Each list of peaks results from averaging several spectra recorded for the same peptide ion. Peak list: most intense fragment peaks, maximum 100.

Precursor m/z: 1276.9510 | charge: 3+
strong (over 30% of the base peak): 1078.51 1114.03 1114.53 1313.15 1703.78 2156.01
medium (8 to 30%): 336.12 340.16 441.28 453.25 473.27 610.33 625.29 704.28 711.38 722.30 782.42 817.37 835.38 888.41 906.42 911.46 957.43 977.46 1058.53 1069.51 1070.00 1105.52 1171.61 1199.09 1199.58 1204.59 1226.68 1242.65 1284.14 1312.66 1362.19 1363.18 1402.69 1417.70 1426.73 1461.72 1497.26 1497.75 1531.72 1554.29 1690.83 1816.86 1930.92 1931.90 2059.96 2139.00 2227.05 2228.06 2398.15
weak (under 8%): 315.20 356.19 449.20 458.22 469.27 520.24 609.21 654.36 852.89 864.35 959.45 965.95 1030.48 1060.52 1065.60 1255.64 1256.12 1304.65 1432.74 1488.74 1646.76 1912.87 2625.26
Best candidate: GDYISDALAAQVGGIGIAPGAN(+0.98)IGDEC(+57.02)ALFEATHGTAPK (95%)
Mods: deamidation on N22 and carbamidomethylation on C27
Source protein: Isocitrate dehydrogenase [NADP] (icd, P08200)
Location: 306-344
Stretches of unproven order: G1-Y3, S5-A7, A18-P19, G20-A21, G35-T36, A37-K39
Fragment ions: 315.20 y3, 473.27 y5, 610.33 y6, 711.38 y7, 356.19 y7²⁺, 782.42 y8, 911.46 y9, 1058.53 y10, 1171.61 y11, 1242.65 y12, 1402.69 y13, 1531.72 y14, 1646.76 y15, 1703.78 y16, 1816.86 y17, 1931.90 y18, 2059.96 y20, 1030.48 y20²⁺, 2228.06 y22, 1114.53 y22²⁺, 2398.15 y24, 1199.58 y24²⁺, 1256.12 y25²⁺, 2625.26 y27, 1313.15 y27²⁺, 1497.75 y31²⁺, 1554.29 y32²⁺, 1690.83 y35²⁺, 336.12 b3, 449.20 b4, 722.30 b7, 835.38 b8, 906.42 b9, 977.46 b10, 1105.52 b11, 1204.59 b12, 1488.74 b16, 957.43 y18-H2O²⁺, 2139.00 y21-H2O, 1070.00 y21-H2O²⁺, 1417.70 y29-H2O²⁺, 704.28 b7-H2O, 817.37 b8-H2O, 888.41 b9-H2O, 959.45 b10-H2O

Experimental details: Source species: Escherichia coli. For these spectra the fragmentation method was HCD.